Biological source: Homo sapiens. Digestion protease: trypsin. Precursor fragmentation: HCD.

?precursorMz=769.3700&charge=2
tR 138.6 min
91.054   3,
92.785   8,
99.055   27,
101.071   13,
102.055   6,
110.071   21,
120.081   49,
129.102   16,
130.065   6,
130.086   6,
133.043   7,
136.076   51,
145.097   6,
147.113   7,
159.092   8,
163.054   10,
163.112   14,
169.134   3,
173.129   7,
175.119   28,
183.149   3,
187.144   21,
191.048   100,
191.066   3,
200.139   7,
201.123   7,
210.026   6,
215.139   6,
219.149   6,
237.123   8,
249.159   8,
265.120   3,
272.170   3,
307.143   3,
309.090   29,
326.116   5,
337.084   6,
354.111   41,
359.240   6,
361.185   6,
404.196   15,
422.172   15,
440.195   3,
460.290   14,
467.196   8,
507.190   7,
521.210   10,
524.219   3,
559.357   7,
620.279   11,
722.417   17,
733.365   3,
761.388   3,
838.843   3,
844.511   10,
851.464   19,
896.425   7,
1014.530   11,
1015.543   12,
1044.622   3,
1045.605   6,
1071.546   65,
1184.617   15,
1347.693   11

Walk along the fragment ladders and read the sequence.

The 2+ precursor at m/z 769.3700 corresponds to a neutral mass of 1536.725 Da.

y ions read from the C-terminal end; the starting point is water plus a proton (19.018):
y1 175.119: +156.101 = R
y3 359.240: +184.121 = perhaps A + L/I (order unknown)
y4 460.290: +101.050 = T
y5 559.357: +99.067 = V
y6 722.417: +163.060 = Y
y7 851.464: +129.047 = E
y8 1014.530: +163.066 = Y
y9 1071.546: +57.016 = G
y11 1347.693: +276.147 = perhaps L/I + Y (order unknown)
Taking the last y ion from MH+ leaves 190.04 = M(+15.99) with the terminal +43.01

The b series goes from the N-terminus, and its starting value is a proton (1.007):
b1 191.048: +190.041 = M(+15.99) with the terminal +43.01
b2 354.111: +163.063 = Y
b3 467.196: +113.085 = L/I
b4 524.219: +57.023 = G

What the steps support is [+43.0058]-M[+15.9949]YLGYEYVT[gap 184.121]R; they leave the rest open. Mass does not tell L from I, so L stands for either.

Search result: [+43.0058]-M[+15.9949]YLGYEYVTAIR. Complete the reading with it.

Gap 184.121 -> AI (184.121)
Calculated mass 1536.728 Da; observed 1536.725 Da.

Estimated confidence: secure, 99%
Peak assignments:
102.055 → Imm-E
136.076 → Imm-Y
163.054 → a1
173.129 → internal-VT-28
175.119 → y1
191.048 → b1
201.123 → internal-VT
326.116 → a2
354.111 → b2
359.240 → y3
460.290 → y4
467.196 → b3
524.219 → b4
559.357 → y5
722.417 → y6
851.464 → y7
1014.530 → y8
1071.546 → y9
1347.693 → y11